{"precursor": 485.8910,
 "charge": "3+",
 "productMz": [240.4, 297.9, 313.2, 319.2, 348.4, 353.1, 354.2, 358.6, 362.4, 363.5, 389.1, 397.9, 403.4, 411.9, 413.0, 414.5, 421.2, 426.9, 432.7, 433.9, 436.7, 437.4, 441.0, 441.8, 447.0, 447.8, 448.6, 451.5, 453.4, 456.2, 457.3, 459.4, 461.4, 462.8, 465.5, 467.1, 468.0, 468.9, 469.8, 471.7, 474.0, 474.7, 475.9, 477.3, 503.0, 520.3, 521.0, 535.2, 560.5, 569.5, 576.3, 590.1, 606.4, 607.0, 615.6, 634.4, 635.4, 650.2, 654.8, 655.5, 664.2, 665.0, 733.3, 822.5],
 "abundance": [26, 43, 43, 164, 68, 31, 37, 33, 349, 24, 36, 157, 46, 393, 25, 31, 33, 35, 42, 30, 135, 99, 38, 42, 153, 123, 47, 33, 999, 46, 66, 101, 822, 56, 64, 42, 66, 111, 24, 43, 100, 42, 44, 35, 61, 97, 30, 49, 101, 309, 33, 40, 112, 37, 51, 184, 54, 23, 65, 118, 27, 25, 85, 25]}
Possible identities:
1. RRS(ph)NEVVTDGDK: 0.99
Molecular formula: C54H95N20O25P; Monoisotopic mass: 1454.6515 Da; Precursor mass error: -0.2 ppm; Bond coverage: 5 of 11; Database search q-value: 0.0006; Species: Arabidopsis thaliana; Observed mass: 1454.651 Da; Residues the ladder does not order: R1-E5, T8-D9, G10-D11
Ion assignments:
m/z 319.2: y3
m/z 362.4: b5++
m/z 411.9: b6++
m/z 437.4: b11+++
m/z 453.4: parent-H3PO4+++
m/z 461.4: b7++
m/z 462.8: b8-H3PO4++
m/z 520.3: b9-H3PO4++
m/z 535.2: y5
m/z 560.5: b9-H2O++
m/z 569.5: b9++
m/z 606.4: b11-H3PO4++
m/z 634.4: y6
m/z 635.4: y6 iso1
m/z 655.5: b11++
m/z 733.3: y7
m/z 822.5: b6

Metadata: The material is from Arabidopsis thaliana. Sample conditions: material: guard cell protoplasts; extract: phosphopeptides (HAMMOC enrichment). Proteins were subjected to digestion with trypsin. The spectra were recorded on LTQ Orbitrap. Fragment tolerance: 0.5 m/z.